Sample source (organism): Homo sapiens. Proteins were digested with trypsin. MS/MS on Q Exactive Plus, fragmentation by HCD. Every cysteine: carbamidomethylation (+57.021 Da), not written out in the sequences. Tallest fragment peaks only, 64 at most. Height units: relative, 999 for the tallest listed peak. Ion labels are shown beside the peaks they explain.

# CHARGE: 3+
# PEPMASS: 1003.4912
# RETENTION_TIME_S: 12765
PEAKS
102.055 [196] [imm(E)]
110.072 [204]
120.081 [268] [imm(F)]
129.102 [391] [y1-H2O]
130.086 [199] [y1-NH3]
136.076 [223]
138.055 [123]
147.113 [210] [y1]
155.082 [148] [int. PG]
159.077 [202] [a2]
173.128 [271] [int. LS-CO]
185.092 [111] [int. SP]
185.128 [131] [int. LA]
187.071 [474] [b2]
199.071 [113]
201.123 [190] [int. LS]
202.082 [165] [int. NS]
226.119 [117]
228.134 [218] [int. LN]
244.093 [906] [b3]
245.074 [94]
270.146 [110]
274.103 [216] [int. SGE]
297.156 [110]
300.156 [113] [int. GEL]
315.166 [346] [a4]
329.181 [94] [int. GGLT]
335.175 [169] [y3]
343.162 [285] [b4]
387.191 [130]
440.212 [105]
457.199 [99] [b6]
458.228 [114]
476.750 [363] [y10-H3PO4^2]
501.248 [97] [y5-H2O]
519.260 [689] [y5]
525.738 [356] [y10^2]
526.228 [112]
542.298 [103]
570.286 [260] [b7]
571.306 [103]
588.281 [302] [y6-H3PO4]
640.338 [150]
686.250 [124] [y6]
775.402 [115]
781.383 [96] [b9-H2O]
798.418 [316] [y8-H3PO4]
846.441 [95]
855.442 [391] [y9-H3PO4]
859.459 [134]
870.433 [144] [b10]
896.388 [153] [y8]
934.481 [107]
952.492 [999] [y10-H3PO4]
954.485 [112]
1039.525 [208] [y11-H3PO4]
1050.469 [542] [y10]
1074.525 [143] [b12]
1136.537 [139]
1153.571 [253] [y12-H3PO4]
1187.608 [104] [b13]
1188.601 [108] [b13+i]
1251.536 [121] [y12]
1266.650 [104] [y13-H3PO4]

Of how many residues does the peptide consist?
Length: 31 residues.

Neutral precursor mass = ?
3007.452 Da. Working: subtract the proton mass 1.00728 from the m/z, then multiply by 3.

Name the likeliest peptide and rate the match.
DAGVGGLTQAGFLSGELALNSPGPLS[Phospho]PSGMK
Certainty: secure

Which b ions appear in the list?
b2, b3, b4, b6, b7, b10, b12 and b13.

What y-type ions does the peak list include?
y1, y3, y5, y6, y8, y10 and y12.